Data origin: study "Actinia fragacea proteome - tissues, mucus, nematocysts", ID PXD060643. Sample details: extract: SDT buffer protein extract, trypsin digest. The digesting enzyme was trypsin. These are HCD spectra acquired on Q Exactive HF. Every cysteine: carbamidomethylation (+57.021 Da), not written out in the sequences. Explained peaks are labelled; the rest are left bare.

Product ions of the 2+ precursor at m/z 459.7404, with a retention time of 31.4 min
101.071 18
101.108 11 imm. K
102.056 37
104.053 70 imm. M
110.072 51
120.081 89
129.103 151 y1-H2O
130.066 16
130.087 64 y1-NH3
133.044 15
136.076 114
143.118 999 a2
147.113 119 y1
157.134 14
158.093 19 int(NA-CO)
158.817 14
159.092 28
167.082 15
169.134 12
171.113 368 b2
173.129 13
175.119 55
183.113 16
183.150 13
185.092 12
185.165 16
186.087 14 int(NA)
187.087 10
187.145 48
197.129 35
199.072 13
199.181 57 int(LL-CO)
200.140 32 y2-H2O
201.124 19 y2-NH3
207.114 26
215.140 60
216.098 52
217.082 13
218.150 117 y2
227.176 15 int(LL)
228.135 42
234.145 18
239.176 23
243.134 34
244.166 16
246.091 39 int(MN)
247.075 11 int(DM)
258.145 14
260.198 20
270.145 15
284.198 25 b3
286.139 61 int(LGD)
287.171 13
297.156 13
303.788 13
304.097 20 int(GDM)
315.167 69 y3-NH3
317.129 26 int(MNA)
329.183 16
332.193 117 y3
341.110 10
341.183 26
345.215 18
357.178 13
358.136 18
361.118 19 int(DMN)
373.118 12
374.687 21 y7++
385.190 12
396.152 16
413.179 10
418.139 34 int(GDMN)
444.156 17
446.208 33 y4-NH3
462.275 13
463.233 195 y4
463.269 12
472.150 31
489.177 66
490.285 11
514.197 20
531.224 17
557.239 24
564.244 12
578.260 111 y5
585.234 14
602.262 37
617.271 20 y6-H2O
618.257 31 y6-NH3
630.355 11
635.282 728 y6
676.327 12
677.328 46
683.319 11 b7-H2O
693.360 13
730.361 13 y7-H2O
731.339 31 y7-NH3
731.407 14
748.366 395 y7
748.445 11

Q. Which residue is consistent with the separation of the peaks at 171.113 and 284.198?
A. Here the gap is 113.085, a match for leucine or isoleucine (L/I) with its residue mass of 113.084.

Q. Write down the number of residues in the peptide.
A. 9 residues long.

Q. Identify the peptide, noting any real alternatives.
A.
* GLLGDMNAK | secure

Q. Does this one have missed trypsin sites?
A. The peptide contains none.